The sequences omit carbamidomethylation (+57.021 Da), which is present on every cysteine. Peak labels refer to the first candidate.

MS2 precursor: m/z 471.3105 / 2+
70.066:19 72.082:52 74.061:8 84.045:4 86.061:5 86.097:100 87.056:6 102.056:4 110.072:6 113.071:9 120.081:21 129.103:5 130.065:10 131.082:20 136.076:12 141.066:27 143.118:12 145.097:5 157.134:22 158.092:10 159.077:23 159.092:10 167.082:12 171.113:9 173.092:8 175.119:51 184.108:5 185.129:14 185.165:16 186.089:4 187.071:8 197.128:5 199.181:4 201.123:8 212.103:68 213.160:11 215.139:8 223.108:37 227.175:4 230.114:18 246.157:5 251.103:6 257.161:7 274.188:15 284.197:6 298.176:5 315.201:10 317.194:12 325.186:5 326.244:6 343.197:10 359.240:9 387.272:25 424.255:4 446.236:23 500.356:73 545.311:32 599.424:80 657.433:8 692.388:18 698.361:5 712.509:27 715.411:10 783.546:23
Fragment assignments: 175.119 is y1 +R, 274.188 is y2 +V, 387.272 is y3 +L, 500.356 is y4 +L, 599.424 is y5 +V, 712.509 is y6 +L, 783.546 is y7 +A, 159.077 is b2 +GT, 230.114 is b3 +A, 343.197 is b4 +L, 158.092 is y1-NH3, 257.161 is y2-NH3, 141.066 is b2-H2O, 212.103 is b3-H2O, 325.186 is b4-H2O, 424.255 is b5-H2O, 131.082 is a2, 315.201 is a4, 145.097 is internal TA-CO, 157.134 is internal AL-CO, 173.092 is internal TA, 185.129 is internal AL, 185.165 is internal LV-CO, 199.181 is internal LL-CO, 213.160 is internal LV, 227.175 is internal LL, 284.197 is internal ALV, 326.244 is internal LVL, 72.082 is imm. V, 74.061 is imm. T, 86.097 is imm. L/I
Leading candidate: GTALVLLVR - very strong
Formula: C43H80N12O11 | Calculated mass: 940.6070 Da | Matched intensity: 68% | Backbone bonds with an ion: 7 of 8 | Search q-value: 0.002 | Measured neutral mass: 940.606 Da | Cleavage: one end was not made by the enzyme

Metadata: Source species: Frankia alni ACN14a. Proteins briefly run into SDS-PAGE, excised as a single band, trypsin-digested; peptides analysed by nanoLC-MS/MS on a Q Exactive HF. Sample conditions: strain: ACN14a. Enzyme: trypsin.